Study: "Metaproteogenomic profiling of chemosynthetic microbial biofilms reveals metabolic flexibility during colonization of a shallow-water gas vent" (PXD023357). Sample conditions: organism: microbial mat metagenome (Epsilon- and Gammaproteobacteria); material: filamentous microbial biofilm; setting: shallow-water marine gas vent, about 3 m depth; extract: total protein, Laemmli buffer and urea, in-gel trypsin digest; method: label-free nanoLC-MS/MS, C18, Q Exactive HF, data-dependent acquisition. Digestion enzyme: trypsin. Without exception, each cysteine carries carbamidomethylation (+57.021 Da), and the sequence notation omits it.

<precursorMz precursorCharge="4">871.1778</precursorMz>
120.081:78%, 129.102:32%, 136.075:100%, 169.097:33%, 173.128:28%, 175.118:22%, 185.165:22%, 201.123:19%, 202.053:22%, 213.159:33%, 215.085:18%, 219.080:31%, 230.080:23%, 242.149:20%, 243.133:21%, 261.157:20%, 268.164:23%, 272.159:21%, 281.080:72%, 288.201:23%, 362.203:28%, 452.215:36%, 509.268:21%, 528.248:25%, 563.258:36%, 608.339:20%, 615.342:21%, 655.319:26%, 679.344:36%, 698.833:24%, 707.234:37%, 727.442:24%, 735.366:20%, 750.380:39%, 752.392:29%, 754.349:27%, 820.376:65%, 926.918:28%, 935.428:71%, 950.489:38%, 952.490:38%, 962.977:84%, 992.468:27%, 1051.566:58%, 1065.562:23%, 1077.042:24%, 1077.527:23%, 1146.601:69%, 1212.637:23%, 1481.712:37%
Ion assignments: Imm-F 120.081; y1-H2O 129.102; y2 261.157; int. PAV 268.164; int. IAS 272.159; y3 362.203; y4 509.268; int. PAVME 528.248; b9++ 563.258; y5 608.339; b11++ 655.319; b12++ 698.833; y7-NH3 735.366; y7 752.392; b13-H2O++ 754.349; b14++ 820.376; b16-H2O++ 935.428; b17-NH3++ 992.468; y14 1481.712
Assignment: ERQSNHLEMIASENFTLPAVMEAMGSVFTNK
Conf.: high, 90%
Modified residues: none
Precursor error: +9.9 ppm
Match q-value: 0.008
Termini: one end was not made by the enzyme